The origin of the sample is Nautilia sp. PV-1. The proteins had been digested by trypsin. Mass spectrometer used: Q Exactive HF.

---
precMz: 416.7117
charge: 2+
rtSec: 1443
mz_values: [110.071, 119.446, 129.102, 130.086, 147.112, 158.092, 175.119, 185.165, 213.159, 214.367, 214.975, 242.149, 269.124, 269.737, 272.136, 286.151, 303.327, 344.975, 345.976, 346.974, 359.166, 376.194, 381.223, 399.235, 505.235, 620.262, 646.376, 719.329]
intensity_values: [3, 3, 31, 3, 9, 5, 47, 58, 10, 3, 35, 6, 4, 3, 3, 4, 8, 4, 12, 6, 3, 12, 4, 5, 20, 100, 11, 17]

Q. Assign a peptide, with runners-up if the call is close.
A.
  LVDESNR	0.99

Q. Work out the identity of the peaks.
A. y1 +R at 175.12; y3 +SN at 376.19; y4 +E at 505.24; y5 +D at 620.26; y6 +V at 719.33; b2 +LV at 213.16; y1-NH3 at 158.09; y2-NH3 at 272.14; y3-NH3 at 359.17; a2 at 185.17

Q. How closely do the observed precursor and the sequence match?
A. Since the calculated m/z is 416.7116, the error works out to +0.2 ppm.

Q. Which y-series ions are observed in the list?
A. y1, y3, y4, y5 and y6.

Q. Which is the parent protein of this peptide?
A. Phenylacetic acid degradation protein PaaI (NAMH_0990, B9L9T2, Nautilia profundicola), residues 96 to 102.

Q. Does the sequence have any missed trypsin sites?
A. None.